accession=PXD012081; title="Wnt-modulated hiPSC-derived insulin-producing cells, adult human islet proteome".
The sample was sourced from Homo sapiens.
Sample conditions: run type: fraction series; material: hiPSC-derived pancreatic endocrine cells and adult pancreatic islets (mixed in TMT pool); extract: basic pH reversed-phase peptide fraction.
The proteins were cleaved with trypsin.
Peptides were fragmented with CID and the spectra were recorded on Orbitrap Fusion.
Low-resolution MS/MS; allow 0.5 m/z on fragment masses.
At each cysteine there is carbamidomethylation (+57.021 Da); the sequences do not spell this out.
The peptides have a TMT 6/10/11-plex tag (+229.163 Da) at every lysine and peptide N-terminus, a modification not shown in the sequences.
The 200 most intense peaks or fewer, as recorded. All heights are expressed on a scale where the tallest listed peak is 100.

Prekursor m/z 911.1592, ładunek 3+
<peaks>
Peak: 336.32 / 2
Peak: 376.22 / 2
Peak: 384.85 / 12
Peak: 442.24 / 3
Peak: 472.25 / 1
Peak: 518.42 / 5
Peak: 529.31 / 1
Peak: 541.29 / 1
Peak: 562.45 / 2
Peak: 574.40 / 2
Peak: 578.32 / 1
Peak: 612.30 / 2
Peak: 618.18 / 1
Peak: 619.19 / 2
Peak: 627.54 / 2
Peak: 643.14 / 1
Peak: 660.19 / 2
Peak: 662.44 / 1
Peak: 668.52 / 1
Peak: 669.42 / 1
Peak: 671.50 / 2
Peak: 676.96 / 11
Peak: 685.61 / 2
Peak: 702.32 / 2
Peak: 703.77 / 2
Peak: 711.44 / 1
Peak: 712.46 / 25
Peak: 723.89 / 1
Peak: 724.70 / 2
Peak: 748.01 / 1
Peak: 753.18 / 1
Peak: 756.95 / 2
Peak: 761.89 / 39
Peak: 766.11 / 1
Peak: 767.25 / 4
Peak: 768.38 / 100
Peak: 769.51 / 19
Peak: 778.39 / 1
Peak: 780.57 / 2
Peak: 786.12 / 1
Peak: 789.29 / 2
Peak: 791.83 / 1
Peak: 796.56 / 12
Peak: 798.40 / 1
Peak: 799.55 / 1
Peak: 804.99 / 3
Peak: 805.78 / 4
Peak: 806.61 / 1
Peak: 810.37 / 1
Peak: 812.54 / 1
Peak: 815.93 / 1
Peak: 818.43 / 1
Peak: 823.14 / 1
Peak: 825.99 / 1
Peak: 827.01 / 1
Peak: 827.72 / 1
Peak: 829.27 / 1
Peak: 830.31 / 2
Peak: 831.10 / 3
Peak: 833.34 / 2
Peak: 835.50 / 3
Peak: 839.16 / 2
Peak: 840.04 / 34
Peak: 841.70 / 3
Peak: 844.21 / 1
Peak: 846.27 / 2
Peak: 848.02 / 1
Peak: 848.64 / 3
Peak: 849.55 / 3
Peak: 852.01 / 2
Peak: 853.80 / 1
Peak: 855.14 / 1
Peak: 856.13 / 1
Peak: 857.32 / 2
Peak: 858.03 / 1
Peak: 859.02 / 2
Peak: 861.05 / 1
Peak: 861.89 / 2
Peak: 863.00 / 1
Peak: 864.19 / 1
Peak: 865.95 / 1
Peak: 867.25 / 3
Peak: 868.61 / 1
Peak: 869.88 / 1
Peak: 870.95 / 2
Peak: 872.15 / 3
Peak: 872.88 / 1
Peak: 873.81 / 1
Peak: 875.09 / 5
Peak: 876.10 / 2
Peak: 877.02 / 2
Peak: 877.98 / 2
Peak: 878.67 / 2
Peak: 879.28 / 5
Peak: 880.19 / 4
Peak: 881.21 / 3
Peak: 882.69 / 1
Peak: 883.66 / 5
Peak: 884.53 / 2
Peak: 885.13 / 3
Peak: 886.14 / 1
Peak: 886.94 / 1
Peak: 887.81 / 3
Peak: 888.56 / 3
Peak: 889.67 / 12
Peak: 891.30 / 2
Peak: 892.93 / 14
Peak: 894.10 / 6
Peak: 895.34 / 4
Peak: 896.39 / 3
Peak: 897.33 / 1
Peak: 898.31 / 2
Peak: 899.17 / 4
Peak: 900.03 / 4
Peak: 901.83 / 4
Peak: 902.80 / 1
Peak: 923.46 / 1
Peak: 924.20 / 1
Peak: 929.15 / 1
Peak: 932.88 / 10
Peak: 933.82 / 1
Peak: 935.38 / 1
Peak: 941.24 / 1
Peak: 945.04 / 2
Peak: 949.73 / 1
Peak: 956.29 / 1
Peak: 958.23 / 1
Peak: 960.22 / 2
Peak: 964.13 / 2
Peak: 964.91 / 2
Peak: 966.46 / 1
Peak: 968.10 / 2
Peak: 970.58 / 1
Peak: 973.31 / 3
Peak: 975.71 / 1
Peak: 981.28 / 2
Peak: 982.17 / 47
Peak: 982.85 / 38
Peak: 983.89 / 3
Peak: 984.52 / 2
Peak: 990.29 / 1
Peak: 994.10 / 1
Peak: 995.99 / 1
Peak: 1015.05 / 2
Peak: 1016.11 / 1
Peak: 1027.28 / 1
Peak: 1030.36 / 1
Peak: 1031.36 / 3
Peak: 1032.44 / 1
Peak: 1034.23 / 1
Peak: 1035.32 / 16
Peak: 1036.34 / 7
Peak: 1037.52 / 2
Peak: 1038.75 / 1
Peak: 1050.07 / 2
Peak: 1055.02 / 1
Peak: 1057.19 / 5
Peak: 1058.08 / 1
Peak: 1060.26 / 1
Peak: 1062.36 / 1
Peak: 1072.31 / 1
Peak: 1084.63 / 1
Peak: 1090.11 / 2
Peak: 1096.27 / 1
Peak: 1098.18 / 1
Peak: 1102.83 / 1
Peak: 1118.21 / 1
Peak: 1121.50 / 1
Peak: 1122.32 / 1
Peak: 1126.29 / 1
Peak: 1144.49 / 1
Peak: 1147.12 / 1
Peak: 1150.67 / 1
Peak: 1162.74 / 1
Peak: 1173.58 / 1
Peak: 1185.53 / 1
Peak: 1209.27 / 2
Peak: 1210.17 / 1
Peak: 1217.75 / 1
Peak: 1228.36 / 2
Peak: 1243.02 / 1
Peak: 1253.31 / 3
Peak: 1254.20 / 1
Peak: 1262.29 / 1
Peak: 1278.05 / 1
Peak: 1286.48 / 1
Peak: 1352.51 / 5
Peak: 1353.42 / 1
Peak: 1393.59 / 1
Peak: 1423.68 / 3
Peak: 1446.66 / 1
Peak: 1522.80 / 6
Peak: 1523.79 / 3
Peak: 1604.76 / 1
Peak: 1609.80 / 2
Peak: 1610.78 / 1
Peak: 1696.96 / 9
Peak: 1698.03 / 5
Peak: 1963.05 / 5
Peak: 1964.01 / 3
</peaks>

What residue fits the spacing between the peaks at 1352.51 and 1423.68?
The gap amounts to 71.17; the matching residue is alanine (A) at residue mass 71.04.

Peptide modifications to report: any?
Nope.

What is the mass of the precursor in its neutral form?
2730.456 Da, from (m/z − 1.00728) × 3.

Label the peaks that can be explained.
y1 376.22
y3 574.40
y4 671.50
y5 768.38
y5++ 384.85
y6 867.25
y8 1035.32
y8++ 518.42
b7 1057.19
b9 1253.31
b10 1352.51
b10++ 676.96
b11 1423.68
b11++ 712.46
b12 1522.80
b12++ 761.89
b13 1609.80
b14 1696.96
b16++ 932.88
b17++ 982.17
b13-H2O++ 796.56
b14-H2O++ 840.04
y5 M+1 769.51
y8 M+1 1036.34
b7 M+1 1058.08
b9 M+1 1254.20
b10 M+1 1353.42
b12 M+1 1523.79
b13 M+1 1610.78
b14 M+1 1698.03

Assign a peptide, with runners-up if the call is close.
MPDEPEEPVVAVSSPAVPPPTK
Assignment confidence: almost certain
Other candidates: none

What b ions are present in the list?
b7, b9, b10, b11, b12, b13, b14, b16 and b17.

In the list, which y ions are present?
y1, y3, y4, y5, y6 and y8.

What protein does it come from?
Bromodomain-containing protein 4 (BRD4, O60885), residues 457 to 478.